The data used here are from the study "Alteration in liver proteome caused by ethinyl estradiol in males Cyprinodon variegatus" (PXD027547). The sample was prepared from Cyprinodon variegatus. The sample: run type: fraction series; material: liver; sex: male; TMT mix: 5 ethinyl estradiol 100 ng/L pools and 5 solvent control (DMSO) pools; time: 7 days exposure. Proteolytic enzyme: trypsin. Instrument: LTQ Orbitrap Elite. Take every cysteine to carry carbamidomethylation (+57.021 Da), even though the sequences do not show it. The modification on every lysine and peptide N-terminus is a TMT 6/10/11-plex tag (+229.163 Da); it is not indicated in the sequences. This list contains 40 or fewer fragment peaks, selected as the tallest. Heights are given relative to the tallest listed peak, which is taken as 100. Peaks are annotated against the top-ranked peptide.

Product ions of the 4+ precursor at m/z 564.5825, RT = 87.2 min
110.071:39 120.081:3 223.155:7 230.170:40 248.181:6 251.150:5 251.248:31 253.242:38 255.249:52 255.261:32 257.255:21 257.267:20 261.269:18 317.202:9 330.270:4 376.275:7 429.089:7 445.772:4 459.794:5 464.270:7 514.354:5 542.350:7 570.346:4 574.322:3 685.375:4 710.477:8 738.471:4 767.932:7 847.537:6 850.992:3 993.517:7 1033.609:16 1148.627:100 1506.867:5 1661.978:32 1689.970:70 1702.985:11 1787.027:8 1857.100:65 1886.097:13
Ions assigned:
b1+ +S	317.202
b2+ +F	464.270
b4++ +PK	459.794
b5+ +D	1033.609
b6+ +D	1148.627
b9+ +PSK	1689.970
b10+ +P	1787.027
b11+ +V	1886.097
a9+	1661.978
int PSK	542.350
int PKD	570.346
int PKDD	685.375
int PSKPV	738.471
imm H	110.071
imm F	120.081
tag ion	230.170
Candidate sequences: {"SFPKDDPSKPVHLT": "98%"}
Mods: only the fixed ones; Molecular formula: C95[13C]12H170N21[15N]3O28; Monoisotopic mass: 2254.2930 Da; Mass error: +3.5 ppm; Intensity explained: 49%; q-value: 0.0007; Measured neutral mass: 2254.301 Da; Cleavage: one end was not made by the enzyme; Order not shown by the fragments: P3-K4, P7-K9, H12-T14